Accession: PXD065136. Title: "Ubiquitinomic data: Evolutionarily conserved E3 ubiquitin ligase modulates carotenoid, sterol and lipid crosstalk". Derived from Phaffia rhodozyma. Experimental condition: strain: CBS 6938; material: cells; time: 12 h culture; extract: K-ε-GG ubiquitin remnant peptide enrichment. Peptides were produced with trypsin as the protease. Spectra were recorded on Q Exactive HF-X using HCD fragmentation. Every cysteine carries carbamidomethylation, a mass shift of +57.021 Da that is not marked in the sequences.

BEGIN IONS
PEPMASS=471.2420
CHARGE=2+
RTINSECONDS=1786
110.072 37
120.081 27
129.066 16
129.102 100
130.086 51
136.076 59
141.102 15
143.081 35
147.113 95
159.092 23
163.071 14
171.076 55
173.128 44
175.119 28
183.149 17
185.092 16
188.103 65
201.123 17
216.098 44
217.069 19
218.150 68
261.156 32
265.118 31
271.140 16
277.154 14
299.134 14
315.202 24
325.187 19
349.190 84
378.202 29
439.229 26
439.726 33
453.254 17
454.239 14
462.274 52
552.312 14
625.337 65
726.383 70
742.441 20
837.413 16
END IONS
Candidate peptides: {"NTTYIMAK": 0.99}
PTMs: none
Intensity explained: 60%
Precursor neutral mass: 940.469 Da
Peak assignments:
y1-H2O	129.102
y1-NH3	130.086
imm Y	136.076
y1	147.113
a2	188.103
y2-NH3	201.123
b2	216.098
y2	218.150
int. TY	265.118
int. YI	277.154
b3-H2O	299.134
y3	349.190
int. TYI	378.202
y4	462.274
y5	625.337
y6	726.383